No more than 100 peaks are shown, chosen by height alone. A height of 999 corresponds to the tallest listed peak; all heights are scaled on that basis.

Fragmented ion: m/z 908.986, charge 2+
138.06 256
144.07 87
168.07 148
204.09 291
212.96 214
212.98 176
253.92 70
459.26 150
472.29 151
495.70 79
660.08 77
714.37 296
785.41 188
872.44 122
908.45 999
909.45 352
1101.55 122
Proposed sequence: ILTTSSLTQSAPASPTNK
ID confidence: highly likely
PTMs: none; Calculated monoisotopic mass: 1815.9578 Da; Source protein: Regulatory associated protein of MTOR complex 1 (RPTOR, F1MG06); Protein's organism: Bos taurus
Labelled peaks:
459.26 → y4
714.37 → y7
785.41 → y8
872.44 → y9
1101.55 → y11

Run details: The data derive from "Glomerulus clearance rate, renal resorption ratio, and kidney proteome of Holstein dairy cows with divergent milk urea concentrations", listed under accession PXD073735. The sample originates from Bos taurus. Conditions of this sample: strain: German Holstein; material: kidney cortex and medulla; medium: total mixed ration, 15% crude protein. The proteins were cleaved with trypsin. Run on Q Exactive HF.